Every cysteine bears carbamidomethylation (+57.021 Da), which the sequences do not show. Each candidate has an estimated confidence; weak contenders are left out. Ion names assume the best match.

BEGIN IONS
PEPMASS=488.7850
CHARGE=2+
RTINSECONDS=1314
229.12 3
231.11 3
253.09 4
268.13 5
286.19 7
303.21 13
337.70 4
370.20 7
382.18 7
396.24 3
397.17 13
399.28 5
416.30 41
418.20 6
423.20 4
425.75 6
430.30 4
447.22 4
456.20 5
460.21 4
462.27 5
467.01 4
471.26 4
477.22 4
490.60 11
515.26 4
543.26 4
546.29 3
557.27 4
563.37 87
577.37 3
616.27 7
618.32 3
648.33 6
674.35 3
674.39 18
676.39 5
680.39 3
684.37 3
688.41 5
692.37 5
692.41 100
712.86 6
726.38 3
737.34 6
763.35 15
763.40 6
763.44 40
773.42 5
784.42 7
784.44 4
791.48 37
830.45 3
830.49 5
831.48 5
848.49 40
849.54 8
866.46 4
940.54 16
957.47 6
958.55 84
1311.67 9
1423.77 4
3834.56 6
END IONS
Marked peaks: 303.21 (y(2)), 416.30 (y(3)), 563.37 (y(4)), 692.41 (y(5)), 791.48 (y(6)), 396.24 (y(6)++), 848.49 (y(7)), 674.35 (b(6)), 286.19 (y(2)-NH3), 399.28 (y(3)-NH3), 674.39 (y(5)-H2O), 337.70 (y(5)-H2O++), 830.49 (y(7)-H2O), 831.48 (y(7)-NH3), 268.13 (b(3)-NH3), 397.17 (b(4)-NH3), 543.26 (b(5)-H2O), 784.44 (b(7)-H2O)
Shortlist: {"QGVEFLKR": "99%"}
Formula: C44H73N13O12
Monoisotopic mass: 975.5502 Da
Mass error: +5.4 ppm
Intensity explained: 52%
Backbone bonds with an ion: 6 of 7
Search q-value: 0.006
Order taken from the database: K7-R8

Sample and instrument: Sample source (organism): Adineta vaga. Sample details: material: whole animal soluble protein extract. Proteins were cut into peptides with trypsin. These spectra were measured on timsTOF Pro.